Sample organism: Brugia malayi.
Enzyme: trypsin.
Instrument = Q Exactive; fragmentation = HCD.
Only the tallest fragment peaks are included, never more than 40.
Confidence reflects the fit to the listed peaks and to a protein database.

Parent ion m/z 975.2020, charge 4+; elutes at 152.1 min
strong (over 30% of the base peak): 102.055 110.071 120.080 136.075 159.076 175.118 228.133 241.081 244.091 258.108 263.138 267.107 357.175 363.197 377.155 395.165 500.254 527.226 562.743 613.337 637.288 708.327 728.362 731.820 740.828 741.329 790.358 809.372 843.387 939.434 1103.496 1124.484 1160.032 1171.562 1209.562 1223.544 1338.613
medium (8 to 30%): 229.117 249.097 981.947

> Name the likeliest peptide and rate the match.
EHQLEATEDAVQEVLNESFDAEELSQLDDLHTSR
Est. probability: 99%

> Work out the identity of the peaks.
  175.118 y1 +R
  363.197 y3 +TS
  500.254 y4 +H
  613.337 y5 +L
  728.362 y6 +D
  843.387 y7 +D
  1171.562 y10 +SQL
  981.947 y17^2
  1103.496 y19^2 +NE
  1160.032 y20^2 +L
  1209.562 y21^2 +V
  267.107 b2 +EH
  395.165 b3 +Q
  637.288 b5 +LE
  708.327 b6 +A
  809.372 b7 +T
  527.226 b9^2 +ED
  1124.484 b10 +A
  562.743 b10^2
  1223.544 b11 +V
  740.828 b13^2 +QE
  790.358 b14^2 +V
  249.097 b2-H2O
  377.155 b3-H2O
  731.820 b13-H2O^2
  102.055 a1
  228.133 int(VQ)
  229.117 int(EV)
  244.091 int(NE)
  258.108 int(QE)
  357.175 int(VQE)
  110.071 Imm-H
  120.080 Imm-F
  741.329 b13^2+i